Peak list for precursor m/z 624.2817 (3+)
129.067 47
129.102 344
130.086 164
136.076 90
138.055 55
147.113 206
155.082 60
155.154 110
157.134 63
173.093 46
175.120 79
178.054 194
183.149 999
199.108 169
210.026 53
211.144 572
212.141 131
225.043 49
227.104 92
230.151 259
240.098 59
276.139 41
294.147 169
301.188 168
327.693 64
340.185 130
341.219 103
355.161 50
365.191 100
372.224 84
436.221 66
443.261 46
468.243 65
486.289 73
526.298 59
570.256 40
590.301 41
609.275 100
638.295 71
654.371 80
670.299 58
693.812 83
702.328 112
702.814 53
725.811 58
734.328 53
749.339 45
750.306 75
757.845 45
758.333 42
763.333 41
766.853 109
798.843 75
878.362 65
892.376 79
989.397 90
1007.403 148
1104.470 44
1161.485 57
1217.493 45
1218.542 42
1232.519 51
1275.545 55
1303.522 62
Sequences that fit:
1. (+26)-LAEQAERYDDMASAM(ox)K - 35%
Precursor neutral mass: 1869.823 Da
Peak labels: 129.102 [y1-H2O+], 130.086 [y1-NH3+], 136.076 [Imm-Y], 147.113 [y1+], 183.149 [a2+], 211.144 [b2+], 230.151 [y2-CH4SO+], 276.139 [y2-H2O+], 294.147 [y2+], 301.188 [y3-CH4SO+], 340.185 [b3+], 365.191 [y3+], 468.243 [b4+], 590.301 [y6-CH4SO+], 609.275 [b10++]

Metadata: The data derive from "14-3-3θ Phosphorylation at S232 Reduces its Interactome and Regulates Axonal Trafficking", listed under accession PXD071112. The origin of the sample is Mus musculus. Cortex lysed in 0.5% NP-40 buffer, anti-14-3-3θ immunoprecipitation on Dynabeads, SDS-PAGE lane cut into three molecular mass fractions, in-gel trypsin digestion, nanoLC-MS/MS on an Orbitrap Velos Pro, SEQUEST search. The sample: material: cerebral cortex; genotype: 14-3-3θ S232D knock-in; sex: male; time: 3 months of age; extract: anti-14-3-3θ immunoprecipitation. Digestion of the proteins employed trypsin. Note that the data were acquired on LTQ Orbitrap Velos with HCD fragmentation.